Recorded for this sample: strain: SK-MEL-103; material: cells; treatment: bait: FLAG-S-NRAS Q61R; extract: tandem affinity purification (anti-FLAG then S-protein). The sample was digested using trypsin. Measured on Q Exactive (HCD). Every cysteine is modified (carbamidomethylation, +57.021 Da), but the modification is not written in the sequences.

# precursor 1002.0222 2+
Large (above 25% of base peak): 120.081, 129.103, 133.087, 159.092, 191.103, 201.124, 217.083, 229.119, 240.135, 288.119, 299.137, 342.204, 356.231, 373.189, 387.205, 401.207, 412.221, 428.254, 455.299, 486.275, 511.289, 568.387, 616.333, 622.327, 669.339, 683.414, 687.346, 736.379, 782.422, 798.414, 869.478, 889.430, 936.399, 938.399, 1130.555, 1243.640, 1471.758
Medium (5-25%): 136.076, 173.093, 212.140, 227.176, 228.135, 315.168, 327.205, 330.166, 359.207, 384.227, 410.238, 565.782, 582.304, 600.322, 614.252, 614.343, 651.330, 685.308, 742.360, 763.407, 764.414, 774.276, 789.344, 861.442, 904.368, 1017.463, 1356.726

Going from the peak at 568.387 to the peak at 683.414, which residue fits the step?
That is a gap of 115.027, so it matches aspartate (D) (residue mass 115.027).

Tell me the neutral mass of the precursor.
First m/z − 1.00728, then × 2: 2002.030 Da.

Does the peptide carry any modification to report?
No, nothing to report.

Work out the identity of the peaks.
173.093 is y2-H2O, 191.103 is y2, 240.135 is b2-NH3, 288.119 is y3-H2O, 327.205 is internal-QVV, 330.166 is internal-LDT, 342.204 is internal-LLD, 356.231 is b3, 387.205 is internal-CLL, 401.207 is y4-H2O, 455.299 is b4, 565.782 is b10(2+), 568.387 is b5, 622.327 is b11(2+), 683.414 is b6, 736.379 is b13(2+), 869.478 is b8, 1130.555 is b10, 1243.640 is b11, 1356.726 is b12, 1471.758 is b13

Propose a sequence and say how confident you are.
- KQVVIDGETCLLDILDTA: high, 99%

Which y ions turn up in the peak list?
y2.

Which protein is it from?
GTPase HRas (HRAS, P01112), residues 42 to 59 (shared; other genes: 2).

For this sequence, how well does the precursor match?
Since the calculated m/z is 1002.0219, the error works out to +0.3 ppm.